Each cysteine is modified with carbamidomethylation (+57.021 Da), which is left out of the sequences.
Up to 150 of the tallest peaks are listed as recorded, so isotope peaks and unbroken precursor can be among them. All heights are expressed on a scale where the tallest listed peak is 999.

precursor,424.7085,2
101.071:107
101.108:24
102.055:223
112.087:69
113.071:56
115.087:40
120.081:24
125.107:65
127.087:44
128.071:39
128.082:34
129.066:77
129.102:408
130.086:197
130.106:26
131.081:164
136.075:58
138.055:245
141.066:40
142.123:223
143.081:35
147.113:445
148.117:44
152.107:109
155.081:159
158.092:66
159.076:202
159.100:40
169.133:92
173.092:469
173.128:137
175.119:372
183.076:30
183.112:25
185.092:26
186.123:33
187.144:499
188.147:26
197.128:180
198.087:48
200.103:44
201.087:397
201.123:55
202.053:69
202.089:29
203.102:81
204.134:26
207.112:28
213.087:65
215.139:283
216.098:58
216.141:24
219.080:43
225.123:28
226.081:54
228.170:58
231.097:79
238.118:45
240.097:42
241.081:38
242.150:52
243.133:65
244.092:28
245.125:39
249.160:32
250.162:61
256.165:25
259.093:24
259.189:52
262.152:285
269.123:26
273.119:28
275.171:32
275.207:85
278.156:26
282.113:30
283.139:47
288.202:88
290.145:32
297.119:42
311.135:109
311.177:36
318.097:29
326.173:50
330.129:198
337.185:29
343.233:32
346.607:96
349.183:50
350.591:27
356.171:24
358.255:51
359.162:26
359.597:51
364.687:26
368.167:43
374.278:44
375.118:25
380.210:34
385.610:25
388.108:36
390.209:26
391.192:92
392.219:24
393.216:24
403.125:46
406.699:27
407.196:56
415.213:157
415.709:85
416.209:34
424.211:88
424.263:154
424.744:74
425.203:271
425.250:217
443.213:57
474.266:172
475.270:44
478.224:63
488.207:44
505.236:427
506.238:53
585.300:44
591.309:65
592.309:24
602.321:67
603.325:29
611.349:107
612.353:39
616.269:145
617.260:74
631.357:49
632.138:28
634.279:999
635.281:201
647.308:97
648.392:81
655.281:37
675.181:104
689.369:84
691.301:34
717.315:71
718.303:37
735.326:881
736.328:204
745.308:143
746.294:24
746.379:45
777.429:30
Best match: LTENESR
Probability correct: 99%
Modified residues: none
Monoisotopic mass: 847.4036 Da
Precursor error: -1.3 ppm
Bonds covered: 6 of 6
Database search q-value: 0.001
From protein: non-specific serine/threonine protein kinase (AXG93_267s1010, A0A176VKX4)
Organism: Marchantia polymorpha
Fragment matches: 175.119 = y1 | 262.152 = y2 | 391.192 = y3 | 505.236 = y4 | 634.279 = y5 | 735.326 = y6 | 368.167 = y6++ | 215.139 = b2 | 158.092 = y1-NH3 | 245.125 = y2-NH3 | 488.207 = y4-NH3 | 616.269 = y5-H2O | 717.315 = y6-H2O | 718.303 = y6-NH3 | 359.162 = y6-H2O++ | 197.128 = b2-H2O | 326.173 = b3-H2O | 187.144 = a2 | 102.055 = E immonium | 112.087 = R-NH3 immonium | 188.147 = a2 isotope | 216.141 = b2 isotope | 506.238 = y4 isotope | 635.281 = y5 isotope | 736.328 = y6 isotope

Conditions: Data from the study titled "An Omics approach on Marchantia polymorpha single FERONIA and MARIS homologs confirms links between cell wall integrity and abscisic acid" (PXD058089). The material is from Marchantia polymorpha. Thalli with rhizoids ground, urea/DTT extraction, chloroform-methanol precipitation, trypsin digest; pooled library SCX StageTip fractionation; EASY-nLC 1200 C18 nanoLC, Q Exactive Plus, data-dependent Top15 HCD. Sample conditions: run type: fraction series; material: thallus with rhizoids; pooled conditions: Tak-1, Tak-2, Mpfer-1, Mpmri-1; extract: strong cation exchange fractionation; fraction: SCX fraction 5. Proteolysis: trypsin. Fragment spectra were generated by HCD and measured on Q Exactive Plus.